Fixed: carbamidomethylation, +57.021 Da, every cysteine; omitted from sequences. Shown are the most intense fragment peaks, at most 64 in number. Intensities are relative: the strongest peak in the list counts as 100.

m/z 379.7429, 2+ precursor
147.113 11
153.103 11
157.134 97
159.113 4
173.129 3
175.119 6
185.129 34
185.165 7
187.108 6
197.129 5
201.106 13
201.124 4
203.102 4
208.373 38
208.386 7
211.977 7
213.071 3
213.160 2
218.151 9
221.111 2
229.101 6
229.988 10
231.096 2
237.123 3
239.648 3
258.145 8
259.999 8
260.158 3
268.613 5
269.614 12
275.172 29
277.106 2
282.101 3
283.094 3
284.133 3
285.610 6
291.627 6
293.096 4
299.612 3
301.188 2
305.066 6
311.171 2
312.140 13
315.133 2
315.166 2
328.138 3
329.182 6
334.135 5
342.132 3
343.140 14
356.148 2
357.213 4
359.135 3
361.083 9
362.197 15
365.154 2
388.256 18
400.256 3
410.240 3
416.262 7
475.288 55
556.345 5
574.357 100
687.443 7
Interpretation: ALVSLGAK [about even, 50%]; alternatively AIVSLGAK [about even, 50%]
The I/L forms fit the peaks equally well.
Peaks accounted for for the leading candidate:
y1 147.11
y2 218.15
y3 275.17
y4 388.26
y5 475.29
y6 574.36
y7 687.44
b2 185.13
y2-NH3 201.12
y3-NH3 258.15
y6-H2O 556.35
a2 157.13
int VS-CO 159.11
int LV-CO 185.17
int VS 187.11
int LV 213.16
int SLGA 329.18
int VSLG 357.21

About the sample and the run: The sample is from Mus musculus. Sample conditions: material: cerebrospinal fluid. The peptides result from digestion with trypsin. Fragment spectra were generated by HCD and measured on Q Exactive HF.